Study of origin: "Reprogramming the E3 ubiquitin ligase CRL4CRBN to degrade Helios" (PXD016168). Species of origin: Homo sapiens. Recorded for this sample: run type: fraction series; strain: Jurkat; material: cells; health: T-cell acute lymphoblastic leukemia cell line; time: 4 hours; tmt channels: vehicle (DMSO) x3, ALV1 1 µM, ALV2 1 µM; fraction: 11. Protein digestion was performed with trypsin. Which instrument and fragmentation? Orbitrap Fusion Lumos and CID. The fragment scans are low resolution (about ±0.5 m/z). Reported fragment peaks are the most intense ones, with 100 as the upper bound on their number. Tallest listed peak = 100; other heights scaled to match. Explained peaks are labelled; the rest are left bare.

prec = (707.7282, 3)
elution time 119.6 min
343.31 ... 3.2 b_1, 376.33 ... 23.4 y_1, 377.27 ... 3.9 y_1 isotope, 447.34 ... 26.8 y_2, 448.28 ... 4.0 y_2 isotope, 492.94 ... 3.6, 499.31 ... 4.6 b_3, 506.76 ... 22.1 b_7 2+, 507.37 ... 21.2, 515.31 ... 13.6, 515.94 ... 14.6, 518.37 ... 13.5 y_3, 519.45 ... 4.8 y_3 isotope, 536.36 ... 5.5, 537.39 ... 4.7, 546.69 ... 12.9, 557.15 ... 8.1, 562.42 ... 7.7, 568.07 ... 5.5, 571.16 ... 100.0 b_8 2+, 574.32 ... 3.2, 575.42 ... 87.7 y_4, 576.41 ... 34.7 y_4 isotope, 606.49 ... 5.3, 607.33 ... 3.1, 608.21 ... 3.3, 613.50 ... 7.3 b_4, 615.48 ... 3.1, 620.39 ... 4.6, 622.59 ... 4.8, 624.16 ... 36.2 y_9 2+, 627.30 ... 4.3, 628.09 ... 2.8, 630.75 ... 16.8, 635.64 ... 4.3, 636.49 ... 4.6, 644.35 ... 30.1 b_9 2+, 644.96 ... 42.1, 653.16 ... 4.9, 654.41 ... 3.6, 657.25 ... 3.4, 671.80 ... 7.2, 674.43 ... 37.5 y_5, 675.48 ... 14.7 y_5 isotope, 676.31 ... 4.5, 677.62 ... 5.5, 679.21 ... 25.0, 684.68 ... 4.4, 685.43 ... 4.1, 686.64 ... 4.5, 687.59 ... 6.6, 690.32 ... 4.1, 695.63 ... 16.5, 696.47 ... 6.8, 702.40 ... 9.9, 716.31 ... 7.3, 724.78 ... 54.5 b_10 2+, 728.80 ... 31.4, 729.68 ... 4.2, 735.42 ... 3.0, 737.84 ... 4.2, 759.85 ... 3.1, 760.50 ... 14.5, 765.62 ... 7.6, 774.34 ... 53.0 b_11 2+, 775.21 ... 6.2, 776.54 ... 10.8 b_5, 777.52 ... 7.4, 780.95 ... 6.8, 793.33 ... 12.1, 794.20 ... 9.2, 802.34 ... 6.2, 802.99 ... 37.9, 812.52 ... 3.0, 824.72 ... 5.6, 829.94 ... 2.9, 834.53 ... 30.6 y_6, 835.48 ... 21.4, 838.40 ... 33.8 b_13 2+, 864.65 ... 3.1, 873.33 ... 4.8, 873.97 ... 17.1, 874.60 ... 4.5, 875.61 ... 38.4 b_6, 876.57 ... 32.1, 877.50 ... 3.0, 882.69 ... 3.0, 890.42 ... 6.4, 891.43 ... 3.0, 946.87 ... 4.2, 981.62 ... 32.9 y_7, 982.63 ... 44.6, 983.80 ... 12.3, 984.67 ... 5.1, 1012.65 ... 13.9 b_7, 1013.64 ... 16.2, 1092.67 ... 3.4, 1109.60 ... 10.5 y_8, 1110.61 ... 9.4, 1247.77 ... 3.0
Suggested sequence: (tmt)-LGVNYVHQFC(cam)VGAAK(tmt)
How sure: high, 99%
Also possible: none
Mods: a TMT 6/10/11-plex tag on the N-terminus, carbamidomethylation on C10 and a TMT 6/10/11-plex tag on K15
Matched intensity: 52%
Backbone bonds with an ion: 13 of 14
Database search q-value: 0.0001
Protein: Zinc finger SWIM domain-containing protein 8 (ZSWIM8, A7E2V4)
Taxon: Homo sapiens